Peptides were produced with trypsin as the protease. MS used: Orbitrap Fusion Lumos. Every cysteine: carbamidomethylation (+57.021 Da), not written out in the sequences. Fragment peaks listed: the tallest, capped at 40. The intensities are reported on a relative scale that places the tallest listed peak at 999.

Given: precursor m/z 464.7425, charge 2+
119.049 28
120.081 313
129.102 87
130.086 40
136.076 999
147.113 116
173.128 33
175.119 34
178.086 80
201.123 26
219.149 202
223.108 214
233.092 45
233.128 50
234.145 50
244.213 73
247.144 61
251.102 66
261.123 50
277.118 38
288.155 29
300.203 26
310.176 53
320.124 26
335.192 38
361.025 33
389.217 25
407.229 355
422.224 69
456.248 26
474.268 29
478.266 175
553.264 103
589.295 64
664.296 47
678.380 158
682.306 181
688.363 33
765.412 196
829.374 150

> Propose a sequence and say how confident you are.
1. YSSIAPYK | 99%

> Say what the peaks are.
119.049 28 unknown
120.081 313 unknown
129.102 87 y1-H2O+
130.086 40 y1-NH3+
136.076 999 imm. Y
147.113 116 y1+
173.128 33 internal SI-CO
175.119 34 unknown
178.086 80 unknown
201.123 26 internal SI
219.149 202 unknown
223.108 214 a2+
233.092 45 b2-H2O+
233.128 50 internal PY-CO
234.145 50 unknown
244.213 73 unknown
247.144 61 unknown
251.102 66 b2+
261.123 50 internal PY
277.118 38 unknown
288.155 29 internal SSI
300.203 26 unknown
310.176 53 y2+
320.124 26 b3-H2O+
335.192 38 unknown
361.025 33 unknown
389.217 25 y3-H2O+
407.229 355 y3+
422.224 69 unknown
456.248 26 unknown
474.268 29 unknown
478.266 175 y4+
553.264 103 unknown
589.295 64 unknown
664.296 47 unknown
678.380 158 y6+
682.306 181 unknown
688.363 33 unknown
765.412 196 y7+
829.374 150 unknown
Apparently also in the isolation window: VFEMSTSK [z=2] - y2+ 234.145, b2+ 247.144, y3+ 335.192, y4+ 422.224, y5+ 553.264, y6+ 682.306, y7+ 829.374